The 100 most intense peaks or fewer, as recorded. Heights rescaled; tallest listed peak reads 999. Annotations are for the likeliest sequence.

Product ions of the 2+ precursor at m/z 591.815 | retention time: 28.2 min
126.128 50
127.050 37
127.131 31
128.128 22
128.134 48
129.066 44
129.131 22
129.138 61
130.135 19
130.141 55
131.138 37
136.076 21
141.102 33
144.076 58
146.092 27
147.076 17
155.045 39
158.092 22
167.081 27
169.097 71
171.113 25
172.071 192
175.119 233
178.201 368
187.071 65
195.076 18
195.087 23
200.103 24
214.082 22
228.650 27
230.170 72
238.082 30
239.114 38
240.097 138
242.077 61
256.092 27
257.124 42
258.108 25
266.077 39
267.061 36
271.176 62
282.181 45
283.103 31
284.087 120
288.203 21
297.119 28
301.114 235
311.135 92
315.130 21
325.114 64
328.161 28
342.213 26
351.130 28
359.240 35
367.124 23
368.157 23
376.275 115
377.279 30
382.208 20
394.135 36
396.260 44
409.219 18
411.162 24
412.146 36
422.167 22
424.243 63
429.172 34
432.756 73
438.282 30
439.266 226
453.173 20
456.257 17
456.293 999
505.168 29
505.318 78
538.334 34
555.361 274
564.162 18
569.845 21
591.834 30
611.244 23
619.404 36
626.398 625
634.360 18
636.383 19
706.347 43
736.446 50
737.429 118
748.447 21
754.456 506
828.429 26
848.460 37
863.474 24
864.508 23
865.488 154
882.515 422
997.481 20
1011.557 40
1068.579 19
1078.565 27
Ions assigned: 126.128 is reporter ion, 127.131 is reporter ion, 128.128 is reporter ion, 128.134 is reporter ion, 129.131 is reporter ion, 129.138 is reporter ion, 130.135 is reporter ion, 130.141 is reporter ion, 131.138 is reporter ion, 141.102 is int PA-CO, 144.076 is a_2, 155.045 is b_2-NH3, 158.092 is y_1-NH3, 169.097 is int PA, 171.113 is int AV, 172.071 is b_2, 175.119 is y_1, 187.071 is int GE, 200.103 is int QA, 240.097 is int EQ-H2O, 257.124 is int QQ, 258.108 is int EQ, 271.176 is y_2-NH3, 282.181 is int PAL, 283.103 is b_3-H2O, 284.087 is b_3-NH3, 288.203 is y_2, 297.119 is int GEQ-H2O, 301.114 is b_3, 315.130 is int GEQ, 328.161 is int QQA, 342.213 is y_3-NH3, 359.240 is y_3, 411.162 is b_4-H2O, 412.146 is b_4-NH3, 429.172 is b_4, 438.282 is y_4-H2O, 439.266 is y_4-NH3, 456.293 is y_4, 538.334 is y_5-NH3, 555.361 is y_5, 611.244 is b_6-NH3, 626.398 is y_6, 737.429 is y_7-NH3, 754.456 is y_7, 865.488 is y_8-NH3, 882.515 is y_8, 1011.557 is y_9, 1068.579 is y_10
Peptide: NGEQQAVPALR (confident)
Molecular formula: C49H83N17O17
Calculated mass: 1181.6153 Da
Bonds covered: 10 of 10
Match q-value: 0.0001
Taxon: Mus musculus
Measured neutral mass: 1181.615 Da

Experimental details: The biological material was derived from Mus musculus. Experimental condition: run type: fraction series; material: liver; genotype: Hlcs floxed; time: 24 h fasted; tmt mix: eGFP-injected control and iCre-injected Hlcs liver knockout; fraction: 11. Proteolysis: trypsin. MS instrument: Orbitrap Fusion Lumos | fragmentation: HCD.